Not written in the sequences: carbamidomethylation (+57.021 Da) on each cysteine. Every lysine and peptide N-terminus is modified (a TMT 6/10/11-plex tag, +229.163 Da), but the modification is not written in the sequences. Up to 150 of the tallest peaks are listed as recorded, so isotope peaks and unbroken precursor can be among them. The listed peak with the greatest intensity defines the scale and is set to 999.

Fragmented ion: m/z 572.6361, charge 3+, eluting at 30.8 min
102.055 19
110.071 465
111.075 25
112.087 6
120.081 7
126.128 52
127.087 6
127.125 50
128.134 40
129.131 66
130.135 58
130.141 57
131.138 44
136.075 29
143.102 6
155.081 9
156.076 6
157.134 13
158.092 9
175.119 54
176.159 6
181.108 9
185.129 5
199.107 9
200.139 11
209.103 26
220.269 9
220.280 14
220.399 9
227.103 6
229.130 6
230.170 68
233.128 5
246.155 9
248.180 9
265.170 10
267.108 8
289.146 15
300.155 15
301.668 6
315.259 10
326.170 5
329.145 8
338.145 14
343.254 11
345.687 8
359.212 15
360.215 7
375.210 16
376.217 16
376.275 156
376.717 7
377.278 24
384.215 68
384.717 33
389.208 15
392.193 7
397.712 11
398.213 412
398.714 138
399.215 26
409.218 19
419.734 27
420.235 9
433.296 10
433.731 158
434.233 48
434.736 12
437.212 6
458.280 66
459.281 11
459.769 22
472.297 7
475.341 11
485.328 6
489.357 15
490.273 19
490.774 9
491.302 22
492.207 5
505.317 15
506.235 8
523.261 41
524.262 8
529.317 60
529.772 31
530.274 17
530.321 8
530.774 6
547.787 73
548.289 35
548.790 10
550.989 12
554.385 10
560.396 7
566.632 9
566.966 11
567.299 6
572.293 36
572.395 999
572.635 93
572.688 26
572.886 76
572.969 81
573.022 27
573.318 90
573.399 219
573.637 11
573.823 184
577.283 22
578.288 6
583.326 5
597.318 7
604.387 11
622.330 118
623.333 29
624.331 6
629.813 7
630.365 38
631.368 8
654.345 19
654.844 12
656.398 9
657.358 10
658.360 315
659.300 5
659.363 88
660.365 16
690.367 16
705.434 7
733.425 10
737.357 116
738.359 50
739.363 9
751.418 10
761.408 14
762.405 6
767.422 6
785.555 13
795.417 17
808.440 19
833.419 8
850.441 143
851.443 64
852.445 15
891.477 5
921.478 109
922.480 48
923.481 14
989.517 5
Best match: IDAEHALDVNYAR
Conf.: confident, 99%
Modified residues: only the fixed ones
Calculated monoisotopic mass: 1714.8841 Da
Precursor mass error: +1.4 ppm
Bond coverage: 12 of 12
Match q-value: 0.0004
Source protein: Protein RecA (recA, A0ABX6NL52)
Species: Oceanidesulfovibrio marinus
Neutral mass: 1714.886 Da
Marked peaks: 102.055 [imm. E], 110.071 [imm. H], 111.075 [imm. H M+1], 112.087 [imm. R-NH3], 126.128 [tag reporter], 127.125 [tag reporter], 128.134 [tag reporter], 129.131 [tag reporter], 130.135 [tag reporter], 130.141 [tag reporter], 131.138 [tag reporter], 136.075 [imm. Y], 157.134 [internal-AL-CO], 158.092 [y1-NH3], 175.119 [y1], 181.108 [internal-HA-CO], 185.129 [internal-AL], 209.103 [internal-HA], 229.130 [y2-NH3], 230.170 [intact tag], 246.155 [y2], 267.108 [internal-EH], 300.155 [internal-ALD], 315.259 [a1], 329.145 [internal-DVN], 338.145 [internal-AEH], 343.254 [b1], 389.208 [b5-H2O++], 392.193 [y3-NH3], 398.213 [b5++], 398.714 [b5++ M+1], 399.215 [b5++ M+2], 409.218 [y3], 433.731 [b6++], 434.233 [b6++ M+1], 434.736 [b6++ M+2], 437.212 [internal-HALD], 458.280 [b2], 459.281 [b2 M+1], 490.273 [b7++], 490.774 [b7++ M+1], 492.207 [internal-DVNY], 506.235 [y4-NH3], 523.261 [y4], 524.262 [y4 M+1], 529.317 [b3], 529.772 [y9++], 530.274 [y9++ M+1], 530.321 [b3 M+1], 530.774 [y9++ M+2], 547.787 [b8++], 548.289 [b8++ M+1], 548.790 [b8++ M+2], 566.632 [precursor-H2O+++], 566.966 [precursor-H2O+++ M+1], 567.299 [precursor-H2O+++ M+2], 572.635 [precursor+++], 572.969 [precursor+++ M+1], 597.318 [b9++], 622.330 [y5], 623.333 [y5 M+1], 624.331 [y5 M+2], 629.813 [y11++], 630.365 [a4], 631.368 [a4 M+1], 654.345 [b10++], 654.844 [b10++ M+1], 658.360 [b4], 659.363 [b4 M+1], 660.365 [b4 M+2], 737.357 [y6], 738.359 [y6 M+1], 739.363 [y6 M+2], 767.422 [a5], 795.417 [b5], 833.419 [y7-NH3], 850.441 [y7], 851.443 [y7 M+1], 852.445 [y7 M+2], 921.478 [y8], 922.480 [y8 M+1], 923.481 [y8 M+2]

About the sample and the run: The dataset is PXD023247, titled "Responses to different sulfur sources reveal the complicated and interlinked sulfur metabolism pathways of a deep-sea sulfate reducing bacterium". Origin (species): Oceanidesulfovibrio marinus. Experimental condition: run type: fraction series; strain: CS1; material: cells. Peptides were generated by digestion with trypsin. The measurements used Q Exactive Plus as the mass spectrometer and HCD for fragmentation.